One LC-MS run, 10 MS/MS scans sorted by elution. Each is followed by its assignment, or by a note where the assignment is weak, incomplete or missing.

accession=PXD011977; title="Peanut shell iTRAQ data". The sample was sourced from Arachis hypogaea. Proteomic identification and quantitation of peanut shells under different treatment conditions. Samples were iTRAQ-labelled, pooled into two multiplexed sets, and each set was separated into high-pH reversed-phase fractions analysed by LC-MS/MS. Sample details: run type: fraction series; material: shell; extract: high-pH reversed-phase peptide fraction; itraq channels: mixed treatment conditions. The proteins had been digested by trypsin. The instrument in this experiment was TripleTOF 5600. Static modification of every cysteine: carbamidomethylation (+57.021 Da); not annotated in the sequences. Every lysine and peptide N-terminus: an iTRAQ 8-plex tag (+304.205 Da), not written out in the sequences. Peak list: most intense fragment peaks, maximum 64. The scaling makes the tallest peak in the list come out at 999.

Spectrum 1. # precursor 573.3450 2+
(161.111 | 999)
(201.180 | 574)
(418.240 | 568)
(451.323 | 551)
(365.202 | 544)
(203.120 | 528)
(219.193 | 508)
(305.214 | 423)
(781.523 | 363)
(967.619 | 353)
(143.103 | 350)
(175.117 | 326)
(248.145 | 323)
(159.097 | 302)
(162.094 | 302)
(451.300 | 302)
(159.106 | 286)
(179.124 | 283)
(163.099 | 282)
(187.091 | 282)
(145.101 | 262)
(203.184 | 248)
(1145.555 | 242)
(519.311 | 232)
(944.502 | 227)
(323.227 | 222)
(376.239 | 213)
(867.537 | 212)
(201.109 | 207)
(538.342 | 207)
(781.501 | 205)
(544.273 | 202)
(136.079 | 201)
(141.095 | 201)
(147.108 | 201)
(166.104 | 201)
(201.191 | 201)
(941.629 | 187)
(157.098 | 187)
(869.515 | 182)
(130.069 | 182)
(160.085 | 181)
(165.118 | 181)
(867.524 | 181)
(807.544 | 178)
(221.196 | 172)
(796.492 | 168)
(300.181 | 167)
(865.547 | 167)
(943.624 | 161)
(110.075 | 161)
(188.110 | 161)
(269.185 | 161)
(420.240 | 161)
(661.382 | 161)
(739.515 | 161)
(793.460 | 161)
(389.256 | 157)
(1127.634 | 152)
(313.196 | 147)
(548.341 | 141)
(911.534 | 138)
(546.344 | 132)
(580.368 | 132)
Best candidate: not identified

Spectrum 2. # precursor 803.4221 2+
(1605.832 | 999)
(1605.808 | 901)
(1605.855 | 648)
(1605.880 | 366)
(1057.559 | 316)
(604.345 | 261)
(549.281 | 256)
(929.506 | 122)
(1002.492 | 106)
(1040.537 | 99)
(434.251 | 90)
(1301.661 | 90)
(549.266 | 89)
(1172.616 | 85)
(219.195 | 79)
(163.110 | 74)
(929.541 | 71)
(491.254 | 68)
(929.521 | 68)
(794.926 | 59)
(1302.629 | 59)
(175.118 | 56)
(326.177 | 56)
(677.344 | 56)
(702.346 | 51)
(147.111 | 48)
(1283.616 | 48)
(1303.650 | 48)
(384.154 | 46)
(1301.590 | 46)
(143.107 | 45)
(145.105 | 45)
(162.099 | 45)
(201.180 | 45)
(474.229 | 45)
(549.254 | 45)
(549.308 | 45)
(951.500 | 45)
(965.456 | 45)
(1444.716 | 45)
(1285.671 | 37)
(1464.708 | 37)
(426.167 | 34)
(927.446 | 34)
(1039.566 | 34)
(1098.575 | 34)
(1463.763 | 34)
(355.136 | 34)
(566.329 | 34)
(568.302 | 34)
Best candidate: EDQPLDINTTR, probability 0.90
Bonds covered: 6 of 10; Organism: Arachis hypogaea
Ion assignments: y1 at 175.118, b1 at 434.251, y4-NH3 at 474.229, y4 at 491.254, b2 at 549.281, y5 at 604.345, b3 at 677.344, y6-NH3 at 702.346, y8 at 929.506, b6 at 1002.492, y9-H2O at 1039.566, y9-NH3 at 1040.537, y9 at 1057.559, b7-NH3 at 1098.575, parent at 1605.832

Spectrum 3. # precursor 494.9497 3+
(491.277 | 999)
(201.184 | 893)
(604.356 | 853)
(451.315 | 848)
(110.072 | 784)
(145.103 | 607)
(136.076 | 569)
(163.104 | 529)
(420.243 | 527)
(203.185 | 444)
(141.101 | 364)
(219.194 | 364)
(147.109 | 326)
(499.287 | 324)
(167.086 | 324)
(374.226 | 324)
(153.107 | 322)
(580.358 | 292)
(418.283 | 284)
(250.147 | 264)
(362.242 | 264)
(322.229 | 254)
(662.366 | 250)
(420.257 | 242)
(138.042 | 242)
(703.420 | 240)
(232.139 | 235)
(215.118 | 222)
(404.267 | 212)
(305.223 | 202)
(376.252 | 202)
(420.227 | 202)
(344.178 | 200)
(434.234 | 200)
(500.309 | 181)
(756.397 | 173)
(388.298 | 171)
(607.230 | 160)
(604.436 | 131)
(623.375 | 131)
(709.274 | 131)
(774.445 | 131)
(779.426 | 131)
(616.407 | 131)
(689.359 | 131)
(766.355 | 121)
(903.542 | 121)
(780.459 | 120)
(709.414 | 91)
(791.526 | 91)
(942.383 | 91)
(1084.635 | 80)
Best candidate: DALVAEEK, probability 0.90
Bonds covered: 7 of 7
Ion assignments: b1 at 420.243, y1 at 451.315, b2 at 491.277, y2 at 580.358, b3 at 604.356, b4 at 703.420, y3 at 709.414

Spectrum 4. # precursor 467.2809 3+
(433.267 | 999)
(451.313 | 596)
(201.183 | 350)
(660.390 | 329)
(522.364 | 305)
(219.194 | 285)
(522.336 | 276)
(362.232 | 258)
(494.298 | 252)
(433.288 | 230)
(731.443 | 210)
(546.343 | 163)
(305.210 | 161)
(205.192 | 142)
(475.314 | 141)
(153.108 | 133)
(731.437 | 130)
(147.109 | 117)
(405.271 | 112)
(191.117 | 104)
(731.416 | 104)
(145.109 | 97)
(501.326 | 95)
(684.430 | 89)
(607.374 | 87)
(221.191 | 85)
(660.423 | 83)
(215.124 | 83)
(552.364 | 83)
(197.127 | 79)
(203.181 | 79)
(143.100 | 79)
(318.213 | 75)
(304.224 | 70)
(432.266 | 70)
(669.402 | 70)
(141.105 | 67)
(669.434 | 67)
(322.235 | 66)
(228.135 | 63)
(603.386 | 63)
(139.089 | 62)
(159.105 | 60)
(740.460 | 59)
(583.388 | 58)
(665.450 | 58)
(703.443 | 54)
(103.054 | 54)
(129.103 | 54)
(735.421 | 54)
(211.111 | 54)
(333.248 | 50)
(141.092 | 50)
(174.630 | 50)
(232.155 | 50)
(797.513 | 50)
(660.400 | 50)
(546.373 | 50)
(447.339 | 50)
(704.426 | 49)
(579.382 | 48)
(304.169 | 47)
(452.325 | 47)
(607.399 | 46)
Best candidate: QINAFAK, probability 0.75
Ion assignments: a1 at 405.271, b1 at 433.267, y1 at 451.313, y2 at 522.364, b3 at 660.400, y3 at 669.434, a4 at 703.443, b4 at 731.437, y4 at 740.460

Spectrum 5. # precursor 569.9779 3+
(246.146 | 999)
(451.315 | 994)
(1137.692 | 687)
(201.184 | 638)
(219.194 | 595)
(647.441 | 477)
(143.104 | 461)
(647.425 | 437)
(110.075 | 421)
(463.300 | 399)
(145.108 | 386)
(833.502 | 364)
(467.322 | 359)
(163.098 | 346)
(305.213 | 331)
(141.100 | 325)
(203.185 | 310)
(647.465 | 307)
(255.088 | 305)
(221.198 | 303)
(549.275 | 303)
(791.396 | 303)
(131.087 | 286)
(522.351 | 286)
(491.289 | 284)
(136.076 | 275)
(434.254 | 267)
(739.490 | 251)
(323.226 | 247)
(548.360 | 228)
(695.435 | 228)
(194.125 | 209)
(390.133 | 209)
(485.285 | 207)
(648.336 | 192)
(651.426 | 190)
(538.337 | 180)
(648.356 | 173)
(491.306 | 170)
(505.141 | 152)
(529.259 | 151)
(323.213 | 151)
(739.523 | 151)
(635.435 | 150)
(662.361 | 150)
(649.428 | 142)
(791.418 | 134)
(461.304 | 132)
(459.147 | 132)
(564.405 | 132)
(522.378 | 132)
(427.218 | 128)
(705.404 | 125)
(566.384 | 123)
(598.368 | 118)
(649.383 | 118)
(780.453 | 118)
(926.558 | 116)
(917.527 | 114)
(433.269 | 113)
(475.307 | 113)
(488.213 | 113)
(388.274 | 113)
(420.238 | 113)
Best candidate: EDIEHELSK, probability 0.75
Ion assignments: intact tag at 305.213, b1 at 434.254, y1 at 451.315, b6^2 at 529.259, y2 at 538.337, b2 at 549.275, y3 at 651.426, b3 at 662.361, b4 at 791.418, y5 at 917.527

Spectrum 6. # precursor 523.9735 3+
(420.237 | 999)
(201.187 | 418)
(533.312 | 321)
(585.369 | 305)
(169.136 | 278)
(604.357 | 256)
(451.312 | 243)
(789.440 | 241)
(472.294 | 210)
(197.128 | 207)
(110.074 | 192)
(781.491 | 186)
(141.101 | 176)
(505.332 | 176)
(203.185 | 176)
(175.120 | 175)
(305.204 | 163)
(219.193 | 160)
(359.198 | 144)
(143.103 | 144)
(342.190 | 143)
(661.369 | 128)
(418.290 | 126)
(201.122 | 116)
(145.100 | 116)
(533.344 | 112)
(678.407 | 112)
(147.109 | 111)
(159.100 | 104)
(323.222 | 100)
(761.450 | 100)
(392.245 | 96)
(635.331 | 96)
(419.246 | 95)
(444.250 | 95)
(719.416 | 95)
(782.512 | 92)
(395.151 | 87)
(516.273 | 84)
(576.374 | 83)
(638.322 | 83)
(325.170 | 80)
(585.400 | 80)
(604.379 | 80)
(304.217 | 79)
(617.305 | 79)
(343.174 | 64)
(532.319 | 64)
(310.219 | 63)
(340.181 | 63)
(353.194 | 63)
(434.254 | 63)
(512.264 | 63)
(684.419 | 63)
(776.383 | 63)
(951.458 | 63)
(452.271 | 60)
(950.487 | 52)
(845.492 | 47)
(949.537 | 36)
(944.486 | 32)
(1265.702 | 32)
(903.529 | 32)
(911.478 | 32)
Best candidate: DLAGQPVILPSR, probability 0.98
Bonds covered: 9 of 11; Organism: Arachis hypogaea
Ion assignments: y1 at 175.120, y3 at 359.198, a1 at 392.245, b1 at 420.237, y4 at 472.294, a2 at 505.332, b2 at 533.312, a3 at 576.374, y5 at 585.369, b3 at 604.357, b4 at 661.369, y7 at 781.491, b5 at 789.440, y9-NH3 at 949.537

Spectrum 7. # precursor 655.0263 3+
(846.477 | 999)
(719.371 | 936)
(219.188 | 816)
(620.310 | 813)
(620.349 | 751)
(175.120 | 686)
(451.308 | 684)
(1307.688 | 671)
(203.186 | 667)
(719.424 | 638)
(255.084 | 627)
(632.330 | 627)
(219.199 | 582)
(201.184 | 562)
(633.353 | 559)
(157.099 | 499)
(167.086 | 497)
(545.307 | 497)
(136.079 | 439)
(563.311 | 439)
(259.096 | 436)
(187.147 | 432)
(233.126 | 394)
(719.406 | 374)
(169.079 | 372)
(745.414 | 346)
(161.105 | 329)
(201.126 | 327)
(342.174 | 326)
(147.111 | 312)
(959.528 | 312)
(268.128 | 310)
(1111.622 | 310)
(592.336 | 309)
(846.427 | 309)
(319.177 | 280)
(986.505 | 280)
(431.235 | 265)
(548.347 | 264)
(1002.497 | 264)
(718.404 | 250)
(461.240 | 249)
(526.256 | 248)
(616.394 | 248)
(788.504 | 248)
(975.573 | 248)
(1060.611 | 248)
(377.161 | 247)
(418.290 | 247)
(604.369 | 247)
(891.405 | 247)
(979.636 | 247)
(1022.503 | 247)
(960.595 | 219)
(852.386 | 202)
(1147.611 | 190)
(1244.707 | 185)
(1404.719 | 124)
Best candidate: SGGGGVPSTITLSEIQR, probability 0.98
Bonds covered: 9 of 16; Organism: Arachis hypogaea
Ion assignments: y1 at 175.120, y4 at 545.307, b4 at 563.311, y5 at 632.330, b6 at 719.406, y6 at 745.414, y7 at 846.477, b9-H2O at 986.505, y9 at 1060.611, y10 at 1147.611, y11 at 1244.707

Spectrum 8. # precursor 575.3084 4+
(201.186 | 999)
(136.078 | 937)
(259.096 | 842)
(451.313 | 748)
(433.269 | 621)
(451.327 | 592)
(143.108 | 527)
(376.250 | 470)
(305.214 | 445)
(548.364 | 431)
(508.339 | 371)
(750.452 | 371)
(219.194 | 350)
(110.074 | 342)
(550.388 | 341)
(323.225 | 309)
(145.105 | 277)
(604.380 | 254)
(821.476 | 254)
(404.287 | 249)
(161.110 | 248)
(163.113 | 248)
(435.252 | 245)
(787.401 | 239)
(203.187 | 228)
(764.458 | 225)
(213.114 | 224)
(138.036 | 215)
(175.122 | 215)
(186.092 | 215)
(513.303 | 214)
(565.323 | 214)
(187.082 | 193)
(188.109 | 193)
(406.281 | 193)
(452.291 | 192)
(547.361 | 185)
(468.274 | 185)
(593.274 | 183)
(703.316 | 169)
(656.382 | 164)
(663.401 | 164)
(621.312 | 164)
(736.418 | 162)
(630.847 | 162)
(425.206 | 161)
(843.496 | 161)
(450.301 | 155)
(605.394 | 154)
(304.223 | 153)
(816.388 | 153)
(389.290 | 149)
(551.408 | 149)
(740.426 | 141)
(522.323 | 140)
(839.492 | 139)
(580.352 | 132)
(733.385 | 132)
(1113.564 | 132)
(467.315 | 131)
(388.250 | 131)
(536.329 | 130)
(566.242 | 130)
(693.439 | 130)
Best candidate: not identified

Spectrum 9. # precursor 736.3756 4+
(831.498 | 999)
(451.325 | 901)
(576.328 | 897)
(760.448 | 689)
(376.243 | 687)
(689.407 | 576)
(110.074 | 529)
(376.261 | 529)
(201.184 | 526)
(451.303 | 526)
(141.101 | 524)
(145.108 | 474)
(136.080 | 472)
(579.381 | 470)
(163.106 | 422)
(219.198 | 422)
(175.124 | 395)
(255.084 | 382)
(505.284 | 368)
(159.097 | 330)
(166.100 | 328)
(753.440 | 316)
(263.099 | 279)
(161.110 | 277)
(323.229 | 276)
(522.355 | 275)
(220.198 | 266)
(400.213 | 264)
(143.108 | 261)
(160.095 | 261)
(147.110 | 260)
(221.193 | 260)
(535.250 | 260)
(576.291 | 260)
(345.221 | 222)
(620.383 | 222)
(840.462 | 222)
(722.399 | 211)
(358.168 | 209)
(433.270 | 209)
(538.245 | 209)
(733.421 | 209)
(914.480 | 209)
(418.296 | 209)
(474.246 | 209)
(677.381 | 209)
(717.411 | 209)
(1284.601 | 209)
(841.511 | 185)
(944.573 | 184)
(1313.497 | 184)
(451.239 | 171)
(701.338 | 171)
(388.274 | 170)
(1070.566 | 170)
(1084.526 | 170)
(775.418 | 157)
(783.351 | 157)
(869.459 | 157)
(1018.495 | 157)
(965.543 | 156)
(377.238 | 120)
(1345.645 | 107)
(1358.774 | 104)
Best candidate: no confident match

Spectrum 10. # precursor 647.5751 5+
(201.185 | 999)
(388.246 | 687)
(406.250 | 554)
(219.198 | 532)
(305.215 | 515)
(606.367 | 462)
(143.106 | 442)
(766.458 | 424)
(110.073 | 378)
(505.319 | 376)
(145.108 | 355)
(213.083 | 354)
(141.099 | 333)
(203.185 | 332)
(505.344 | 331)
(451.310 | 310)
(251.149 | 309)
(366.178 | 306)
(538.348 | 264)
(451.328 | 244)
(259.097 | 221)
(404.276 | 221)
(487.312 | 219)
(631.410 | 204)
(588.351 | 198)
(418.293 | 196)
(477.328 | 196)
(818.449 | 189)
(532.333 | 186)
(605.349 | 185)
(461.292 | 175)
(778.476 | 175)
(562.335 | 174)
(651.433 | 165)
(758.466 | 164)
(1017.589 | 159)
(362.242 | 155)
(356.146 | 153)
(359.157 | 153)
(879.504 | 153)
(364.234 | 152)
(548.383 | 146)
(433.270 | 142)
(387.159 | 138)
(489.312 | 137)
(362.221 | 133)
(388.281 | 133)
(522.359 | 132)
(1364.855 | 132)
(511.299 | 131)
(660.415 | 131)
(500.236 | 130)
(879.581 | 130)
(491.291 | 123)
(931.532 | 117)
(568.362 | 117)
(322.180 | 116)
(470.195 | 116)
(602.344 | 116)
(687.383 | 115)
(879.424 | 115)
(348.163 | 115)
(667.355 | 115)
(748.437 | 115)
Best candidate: TVTPDLKLEDDGVLLHIDLSK, probability 0.90
Bonds covered: 9 of 20
Ion assignments: immonium H at 110.073, int(LLH) at 364.234, b1 at 406.250, y1 at 451.310, a2 at 477.328, b2-H2O at 487.312, b2 at 505.319, y2 at 538.348, b3-H2O at 588.351, b3 at 606.367, y3 at 651.433, y4-H2O at 748.437, int(PDLK) at 758.466, y4 at 766.458, b5 at 818.449, b6 at 931.532